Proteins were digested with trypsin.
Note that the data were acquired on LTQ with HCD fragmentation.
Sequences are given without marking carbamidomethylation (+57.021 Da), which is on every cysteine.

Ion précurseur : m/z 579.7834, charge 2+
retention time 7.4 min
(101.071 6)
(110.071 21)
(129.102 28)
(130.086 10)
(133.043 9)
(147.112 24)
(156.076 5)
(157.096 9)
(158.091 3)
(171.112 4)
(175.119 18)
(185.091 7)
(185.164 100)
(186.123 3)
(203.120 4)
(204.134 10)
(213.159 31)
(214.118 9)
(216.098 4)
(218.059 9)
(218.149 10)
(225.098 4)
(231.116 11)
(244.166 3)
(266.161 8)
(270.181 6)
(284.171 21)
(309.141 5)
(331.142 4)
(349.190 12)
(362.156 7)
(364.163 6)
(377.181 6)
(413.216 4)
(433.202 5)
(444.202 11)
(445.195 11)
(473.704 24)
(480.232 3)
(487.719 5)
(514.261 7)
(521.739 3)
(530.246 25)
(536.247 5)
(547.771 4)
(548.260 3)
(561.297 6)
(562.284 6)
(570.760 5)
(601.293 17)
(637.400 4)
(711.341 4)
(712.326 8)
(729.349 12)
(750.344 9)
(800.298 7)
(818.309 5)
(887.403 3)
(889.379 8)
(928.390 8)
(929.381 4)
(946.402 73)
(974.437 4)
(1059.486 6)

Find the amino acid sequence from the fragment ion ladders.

Taking the precursor at m/z 579.7834 with its charge of 2+, we get a neutral mass of 1157.552 Da.

Take water plus a proton (19.018) as the start and read the y series from the C-terminus:
y1 147.112: +128.094 = K
y2 284.171: +137.059 = H
y3 413.216: +129.045 = E
y4 514.261: +101.045 = T
y5 601.293: +87.032 = S
y6 729.349: +128.056 = Q
y7 889.379: +160.030 = C(+57.02)
y8 946.402: +57.023 = G
y9 1059.486: +113.084 = L/I
Gap between the last y ion and the whole peptide (MH+): 99.07 = V

b-ion ladder, read starting at the N-terminus, from a single proton (1.007):
b2 213.159: +212.152 = tentatively L/I + V, order unknown
b3 270.181: +57.022 = G

Match = VLGCQSTEHK, mass (calc.) = 1157.550 Da. The masses do not tell L from I, so that choice is not read from the ladders.

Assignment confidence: 0.99
Peak annotations: y1 = 147.112 | y2 = 284.171 | y3 = 413.216 | y4 = 514.261 | y5 = 601.293 | y6 = 729.349 | y7 = 889.379 | y7(2+) = 445.195 | y8 = 946.402 | y8(2+) = 473.704 | y9 = 1059.486 | y9(2+) = 530.246 | b2 = 213.159 | b3 = 270.181 | y1-18 = 129.102 | y1-17 = 130.086 | y2-18 = 266.161 | y6-18 = 711.341 | y6-17 = 712.326 | y8-18 = 928.390 | y8-17 = 929.381 | y9-17(2+) = 521.739 | a2 = 185.164 | int. LG = 171.112 | int. QS = 216.098 | int. GC = 218.059 | int. LGC = 331.142 | imm(Q) = 101.071 | imm(H) = 110.071 | imm(C(cam)) = 133.043